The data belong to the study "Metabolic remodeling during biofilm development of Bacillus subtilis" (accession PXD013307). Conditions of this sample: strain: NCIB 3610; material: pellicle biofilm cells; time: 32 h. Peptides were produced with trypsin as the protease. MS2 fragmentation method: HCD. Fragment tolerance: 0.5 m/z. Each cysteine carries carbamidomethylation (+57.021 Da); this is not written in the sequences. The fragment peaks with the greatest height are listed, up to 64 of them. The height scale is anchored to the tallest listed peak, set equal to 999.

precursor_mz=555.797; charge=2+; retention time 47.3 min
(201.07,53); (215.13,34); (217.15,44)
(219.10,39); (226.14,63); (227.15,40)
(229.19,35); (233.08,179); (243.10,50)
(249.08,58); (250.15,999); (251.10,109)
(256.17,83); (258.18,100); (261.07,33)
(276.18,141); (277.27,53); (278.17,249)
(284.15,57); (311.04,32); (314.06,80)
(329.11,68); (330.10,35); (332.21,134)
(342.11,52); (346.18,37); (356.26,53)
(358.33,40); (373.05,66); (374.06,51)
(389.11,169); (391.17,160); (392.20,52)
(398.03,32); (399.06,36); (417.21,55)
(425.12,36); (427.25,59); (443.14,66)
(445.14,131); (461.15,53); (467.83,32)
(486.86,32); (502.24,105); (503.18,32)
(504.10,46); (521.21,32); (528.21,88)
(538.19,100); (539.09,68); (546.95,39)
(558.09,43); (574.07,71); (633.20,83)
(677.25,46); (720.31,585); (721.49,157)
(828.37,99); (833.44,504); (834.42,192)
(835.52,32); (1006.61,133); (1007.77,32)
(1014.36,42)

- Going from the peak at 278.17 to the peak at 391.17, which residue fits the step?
  A residue mass of 113.08, that of leucine or isoleucine (L/I), matches the observed gap of 113.00.

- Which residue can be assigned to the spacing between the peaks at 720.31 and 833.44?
  The interval measures 113.13 and matches leucine or isoleucine (L/I), residue mass 113.08.

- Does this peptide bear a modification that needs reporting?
  Negative.

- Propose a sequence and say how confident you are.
  NYISMILEK
Match confidence: 99%

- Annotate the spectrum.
  m/z 276.18: y2
m/z 389.11: y3
m/z 502.24: y4
m/z 633.20: y5
m/z 720.31: y6
m/z 833.44: y7
m/z 278.17: b2
m/z 391.17: b3
m/z 258.18: y2-H2O
m/z 261.07: b2-NH3
m/z 373.05: b3-H2O
m/z 461.15: b4-NH3
m/z 250.15: a2
m/z 392.20: b3 M+1
m/z 503.18: y4 M+1
m/z 721.49: y6 M+1
m/z 834.42: y7 M+1

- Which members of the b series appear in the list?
  b2 and b3.